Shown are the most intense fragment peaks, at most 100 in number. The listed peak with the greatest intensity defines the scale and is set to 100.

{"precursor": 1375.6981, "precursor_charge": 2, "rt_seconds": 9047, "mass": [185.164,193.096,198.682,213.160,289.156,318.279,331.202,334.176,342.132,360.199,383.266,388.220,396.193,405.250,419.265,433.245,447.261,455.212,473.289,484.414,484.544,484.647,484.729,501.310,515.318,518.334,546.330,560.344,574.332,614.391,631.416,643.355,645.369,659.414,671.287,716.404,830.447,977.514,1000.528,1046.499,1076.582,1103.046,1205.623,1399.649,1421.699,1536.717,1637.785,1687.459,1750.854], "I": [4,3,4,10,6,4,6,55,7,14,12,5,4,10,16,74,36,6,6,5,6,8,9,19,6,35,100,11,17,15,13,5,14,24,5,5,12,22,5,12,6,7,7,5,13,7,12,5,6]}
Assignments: 360.20 is y3, 473.29 is y4, 574.33 is y5, 645.37 is y6, 716.40 is y7, 830.45 is y8, 977.51 is y9, 1076.58 is y10, 1205.62 is y11, 1421.70 is y13, 1536.72 is y14, 1637.79 is y15, 1750.85 is y16, 1046.50 is y19++, 1103.05 is y20++, 334.18 is b3, 447.26 is b4, 546.33 is b5, 659.41 is b6, 1000.53 is b9, 419.27 is a4, 518.33 is a5, 631.42 is a6, 185.16 is internal LV-CO, 213.16 is internal LV, 342.13 is internal PDE, 433.25 is internal GYLV, 455.21 is internal IPDE, 671.29 is internal PDELTD
Call: IGYLVIPDELTDSEEVFNAATIANR
Assignment confidence: 0.99
Modified residues: none
Elemental formula: C122H192N30O42
Calculated mass: 2749.3810 Da
Bond coverage: 17 of 24
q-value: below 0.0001
Order taken from the database: I1-Y3, P7-E9, S13-E14, A23-R25

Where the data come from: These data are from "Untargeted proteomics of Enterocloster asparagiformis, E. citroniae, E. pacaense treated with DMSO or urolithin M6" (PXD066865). The sample: material: cell lysate; treatment: vehicle (DMSO); time: 4 h. Digestion of the proteins employed trypsin. Spectrometer: Orbitrap Fusion.